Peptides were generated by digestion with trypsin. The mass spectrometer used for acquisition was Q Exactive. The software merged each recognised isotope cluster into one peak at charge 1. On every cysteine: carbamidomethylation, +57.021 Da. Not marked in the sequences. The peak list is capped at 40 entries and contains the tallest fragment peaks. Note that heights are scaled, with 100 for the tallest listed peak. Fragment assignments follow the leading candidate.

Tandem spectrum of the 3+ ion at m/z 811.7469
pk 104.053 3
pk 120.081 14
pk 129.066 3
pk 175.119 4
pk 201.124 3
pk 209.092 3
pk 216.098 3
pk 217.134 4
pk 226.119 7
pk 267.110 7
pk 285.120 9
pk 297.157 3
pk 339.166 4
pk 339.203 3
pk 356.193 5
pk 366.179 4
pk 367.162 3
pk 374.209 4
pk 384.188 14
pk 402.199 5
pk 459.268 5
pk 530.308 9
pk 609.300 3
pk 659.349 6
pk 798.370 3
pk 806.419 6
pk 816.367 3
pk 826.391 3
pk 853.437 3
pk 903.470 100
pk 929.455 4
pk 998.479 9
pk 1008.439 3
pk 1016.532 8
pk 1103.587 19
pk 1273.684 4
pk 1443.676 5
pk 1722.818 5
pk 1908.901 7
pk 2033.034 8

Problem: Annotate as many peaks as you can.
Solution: immonium M at 104.053, immonium F at 120.081, b(2)+ at 129.066, y(1)+ at 175.119, int IS at 201.124, b(3)+ at 216.098, int PGA at 226.119, b(4)-H2O+ at 285.120, int PGAL at 339.203, int AGLN at 356.193, b(5)-H2O+ at 384.188, b(5)+ at 402.199, y(4)+ at 459.268, y(5)+ at 530.308, b(8)-H2O+ at 609.300, y(6)+ at 659.349, y(7)+ at 806.419, y(8)+ at 903.470, y(10)+ at 1103.587, y(12)+ at 1273.684

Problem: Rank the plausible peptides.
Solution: GASSVPGALTMGMGISLPFEAGLNR (almost certain)

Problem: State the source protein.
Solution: Lysine decarboxylase-like protein (Tb05.30H13.580, Q57VB7), residues 191 to 215.